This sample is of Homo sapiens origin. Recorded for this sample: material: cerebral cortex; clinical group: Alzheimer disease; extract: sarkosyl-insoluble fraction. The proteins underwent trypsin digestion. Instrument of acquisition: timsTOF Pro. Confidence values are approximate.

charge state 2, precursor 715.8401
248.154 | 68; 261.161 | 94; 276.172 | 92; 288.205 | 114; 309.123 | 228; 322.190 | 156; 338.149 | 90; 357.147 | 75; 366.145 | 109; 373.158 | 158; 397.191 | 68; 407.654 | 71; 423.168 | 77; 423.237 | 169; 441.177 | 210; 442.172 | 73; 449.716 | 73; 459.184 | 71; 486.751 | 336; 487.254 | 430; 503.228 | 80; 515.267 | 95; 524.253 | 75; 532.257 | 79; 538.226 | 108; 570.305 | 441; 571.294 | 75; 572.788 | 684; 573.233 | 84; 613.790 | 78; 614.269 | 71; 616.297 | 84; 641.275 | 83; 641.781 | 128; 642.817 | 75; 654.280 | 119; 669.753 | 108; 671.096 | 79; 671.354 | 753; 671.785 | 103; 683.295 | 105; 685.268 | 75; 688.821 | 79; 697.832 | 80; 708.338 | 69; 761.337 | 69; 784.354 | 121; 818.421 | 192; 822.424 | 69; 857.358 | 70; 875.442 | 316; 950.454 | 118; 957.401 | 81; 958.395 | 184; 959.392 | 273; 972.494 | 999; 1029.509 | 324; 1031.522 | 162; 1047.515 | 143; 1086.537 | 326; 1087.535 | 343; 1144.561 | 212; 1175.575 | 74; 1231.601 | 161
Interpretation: EAGSGGPGFTFTFR
Confidence: 0.99
Modifications: none
Elemental formula: C65H91N17O20
Mass error: +2.1 ppm
Intensity explained: 45%
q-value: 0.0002
Species: Homo sapiens
Precursor neutral mass: 1429.666 Da
Specificity: one end was not made by the enzyme
Stretches of unproven order: E1-S4, F13-R14
Fragment ions:
- 322.190: y2
- 423.237: y3
- 570.305: y4
- 671.354: y5
- 818.421: y6
- 875.442: y7
- 972.494: y8
- 486.751: y8 2+
- 1029.509: y9
- 515.267: y9 2+
- 1086.537: y10
- 459.184: b6
- 441.177: b6-H2O
- 538.226: b7-H2O
- 1087.535: y10 isotope